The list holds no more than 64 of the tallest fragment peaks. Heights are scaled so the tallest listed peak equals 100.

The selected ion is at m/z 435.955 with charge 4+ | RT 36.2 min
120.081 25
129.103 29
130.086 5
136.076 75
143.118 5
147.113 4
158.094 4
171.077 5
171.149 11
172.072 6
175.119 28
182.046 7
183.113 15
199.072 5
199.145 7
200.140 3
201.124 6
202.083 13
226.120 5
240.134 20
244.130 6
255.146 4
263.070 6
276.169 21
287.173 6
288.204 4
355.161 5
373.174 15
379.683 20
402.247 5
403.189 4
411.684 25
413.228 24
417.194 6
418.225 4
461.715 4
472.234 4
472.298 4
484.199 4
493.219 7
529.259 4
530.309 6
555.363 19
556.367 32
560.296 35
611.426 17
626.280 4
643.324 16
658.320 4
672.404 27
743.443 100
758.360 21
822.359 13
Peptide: DKEVGNLYDM(ox)FHTR
ID confidence: secure, 99%
Also possible: nothing close
Modified residues: oxidation on M10
Formula: C75H113N21O25S
Theoretical neutral mass: 1739.7937 Da
Matched intensity: 46%
Bond coverage: 9 of 13
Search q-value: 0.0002
Species: Homo sapiens
Precursor neutral mass: 1739.791 Da
Fragment annotation:
m/z 175.12: y1
m/z 276.17: y2
m/z 413.23: y3
m/z 560.30: y4
m/z 822.36: y6
m/z 411.68: y6++
m/z 493.22: y7++
m/z 244.13: b2
m/z 373.17: b3
m/z 529.26: b5
m/z 158.09: y1-NH3
m/z 758.36: y6-CH4SO
m/z 379.68: y6-CH4SO++
m/z 226.12: b2-H2O
m/z 355.16: b3-H2O
m/z 626.28: b6-NH3
m/z 172.07: int(GN)
m/z 263.07: int(DM(ox))
m/z 120.08: imm. F
m/z 136.08: imm. Y

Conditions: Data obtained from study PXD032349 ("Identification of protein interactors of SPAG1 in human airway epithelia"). This one is from Homo sapiens. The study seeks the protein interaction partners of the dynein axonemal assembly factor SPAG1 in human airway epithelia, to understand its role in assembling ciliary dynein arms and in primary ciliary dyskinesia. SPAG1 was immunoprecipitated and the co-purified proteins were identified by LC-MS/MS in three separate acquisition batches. The proteins were cleaved with trypsin. Instrument: Q Exactive HF, HCD.